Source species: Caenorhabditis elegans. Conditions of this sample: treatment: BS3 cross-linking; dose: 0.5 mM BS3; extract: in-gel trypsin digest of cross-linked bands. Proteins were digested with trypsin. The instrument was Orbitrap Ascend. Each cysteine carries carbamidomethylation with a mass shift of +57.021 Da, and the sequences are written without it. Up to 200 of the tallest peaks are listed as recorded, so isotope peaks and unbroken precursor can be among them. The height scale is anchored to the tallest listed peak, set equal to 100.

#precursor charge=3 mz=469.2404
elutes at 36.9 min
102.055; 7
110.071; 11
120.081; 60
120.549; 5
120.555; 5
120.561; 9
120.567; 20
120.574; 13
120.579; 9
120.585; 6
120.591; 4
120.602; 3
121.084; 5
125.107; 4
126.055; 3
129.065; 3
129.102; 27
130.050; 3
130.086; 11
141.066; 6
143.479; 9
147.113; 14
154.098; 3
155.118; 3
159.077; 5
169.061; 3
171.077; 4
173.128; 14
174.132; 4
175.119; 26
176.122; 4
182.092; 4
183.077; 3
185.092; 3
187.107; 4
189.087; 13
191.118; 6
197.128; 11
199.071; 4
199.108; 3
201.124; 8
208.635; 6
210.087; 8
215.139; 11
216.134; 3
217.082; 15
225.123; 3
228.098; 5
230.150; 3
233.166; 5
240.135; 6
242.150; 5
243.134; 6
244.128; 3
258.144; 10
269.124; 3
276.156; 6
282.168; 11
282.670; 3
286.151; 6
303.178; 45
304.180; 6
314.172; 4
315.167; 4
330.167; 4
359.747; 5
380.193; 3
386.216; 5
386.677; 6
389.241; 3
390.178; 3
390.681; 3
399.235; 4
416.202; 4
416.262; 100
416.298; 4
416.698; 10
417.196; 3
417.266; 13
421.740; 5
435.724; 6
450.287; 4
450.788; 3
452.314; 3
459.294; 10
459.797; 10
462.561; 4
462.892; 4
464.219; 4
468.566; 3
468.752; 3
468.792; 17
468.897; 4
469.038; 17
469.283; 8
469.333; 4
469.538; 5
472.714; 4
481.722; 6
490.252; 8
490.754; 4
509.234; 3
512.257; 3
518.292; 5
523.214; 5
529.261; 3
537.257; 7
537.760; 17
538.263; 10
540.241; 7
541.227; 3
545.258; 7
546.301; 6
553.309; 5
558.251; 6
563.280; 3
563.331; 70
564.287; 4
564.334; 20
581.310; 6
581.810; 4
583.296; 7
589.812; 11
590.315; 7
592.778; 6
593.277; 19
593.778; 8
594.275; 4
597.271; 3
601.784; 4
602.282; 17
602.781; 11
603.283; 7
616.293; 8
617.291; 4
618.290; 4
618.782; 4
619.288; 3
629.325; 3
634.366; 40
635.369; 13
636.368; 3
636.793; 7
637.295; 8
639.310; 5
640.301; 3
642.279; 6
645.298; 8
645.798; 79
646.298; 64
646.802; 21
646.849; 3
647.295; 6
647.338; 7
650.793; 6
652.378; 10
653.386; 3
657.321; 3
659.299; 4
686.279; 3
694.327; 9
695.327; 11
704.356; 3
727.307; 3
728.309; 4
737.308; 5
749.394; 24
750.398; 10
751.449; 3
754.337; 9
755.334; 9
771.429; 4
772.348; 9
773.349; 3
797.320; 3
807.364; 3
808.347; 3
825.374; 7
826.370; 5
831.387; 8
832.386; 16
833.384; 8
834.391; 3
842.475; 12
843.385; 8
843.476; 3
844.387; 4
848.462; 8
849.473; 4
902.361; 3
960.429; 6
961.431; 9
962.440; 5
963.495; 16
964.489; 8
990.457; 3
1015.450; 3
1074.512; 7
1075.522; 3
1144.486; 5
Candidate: [Acetyl]-ANSKDVDAFLQR (confidence 85%)
Modified residues: acetylation on the N-terminus | Mass error: -0.3 ppm | Intensity explained: 35% | Backbone bonds with an ion: 10 of 11 | Protein: Condensin complex subunit dpy-26 (dpy-26, G5EGE9) | Position in protein: 203-214 | Organism: Caenorhabditis elegans | Residues the ladder does not order: A1-N2
Fragment assignments: 175.119 -> y1 +R, 303.178 -> y2 +Q, 416.262 -> y3 +L, 208.635 -> y3++, 563.331 -> y4 +F, 282.168 -> y4++, 634.366 -> y5 +A, 749.394 -> y6 +D, 848.462 -> y7 +V, 963.495 -> y8 +D, 546.301 -> y9++ +K, 589.812 -> y10++ +S, 228.098 -> b2 +[Acetyl]-AN, 558.251 -> b5 +SKD, 657.321 -> b6 +V, 772.348 -> b7 +D, 386.677 -> b7++, 843.385 -> b8 +A, 990.457 -> b9 +F, 286.151 -> y2-NH3, 399.235 -> y3-NH3, 210.087 -> b2-H2O, 540.241 -> b5-H2O, 541.227 -> b5-NH3, 639.310 -> b6-H2O, 754.337 -> b7-H2O, 825.374 -> b8-H2O, 629.325 -> a6, 216.134 -> SK internal, 242.150 -> LQ internal, 244.128 -> KD internal, 120.081 -> immonium F, 176.122 -> y1 M+1, 282.670 -> y4++ M+1, 304.180 -> y2 M+1, 564.334 -> y4 M+1, 590.315 -> y10++ M+1, 635.369 -> y5 M+1, 636.368 -> y5 M+2, 750.398 -> y6 M+1, 755.334 -> b7-H2O M+1, 773.349 -> b7 M+1, 844.387 -> b8 M+1, 849.473 -> y7 M+1